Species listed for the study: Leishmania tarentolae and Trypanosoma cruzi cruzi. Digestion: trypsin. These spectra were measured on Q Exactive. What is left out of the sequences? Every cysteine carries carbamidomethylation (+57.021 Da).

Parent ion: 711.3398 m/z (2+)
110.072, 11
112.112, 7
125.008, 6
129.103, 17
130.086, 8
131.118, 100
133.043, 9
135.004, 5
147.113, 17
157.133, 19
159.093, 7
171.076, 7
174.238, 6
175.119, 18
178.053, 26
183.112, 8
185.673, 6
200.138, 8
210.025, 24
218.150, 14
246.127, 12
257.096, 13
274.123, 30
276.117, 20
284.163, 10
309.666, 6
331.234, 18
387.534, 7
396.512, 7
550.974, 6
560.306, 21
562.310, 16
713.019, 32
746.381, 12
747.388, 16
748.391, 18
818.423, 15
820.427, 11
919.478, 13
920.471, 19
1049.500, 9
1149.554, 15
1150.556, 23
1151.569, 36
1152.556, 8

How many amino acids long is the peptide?
The peptide has 13 residues.

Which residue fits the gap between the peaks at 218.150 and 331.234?
A difference of 113.084 is observed; it matches leucine or isoleucine (L/I), residue mass 113.084.

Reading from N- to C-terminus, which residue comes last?
Lysine, i.e. K.

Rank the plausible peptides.
- LCTETAWGGDLAK (prob. 0.99)

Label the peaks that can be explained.
- 147.113: y1
- 218.150: y2
- 331.234: y3
- 560.306: y6
- 746.381: y7
- 274.123: b2
- 129.103: y1-H2O
- 130.086: y1-NH3
- 200.138: y2-H2O
- 246.127: a2
- 133.043: Imm-C(cam)
- 159.093: Imm-W

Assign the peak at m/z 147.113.
m/z 147.113 corresponds to y1, i.e. the last residue (K), charge 1+.

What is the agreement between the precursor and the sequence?
Against the calculated m/z of 711.3401, the error is -0.4 ppm.

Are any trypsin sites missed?
The peptide contains none.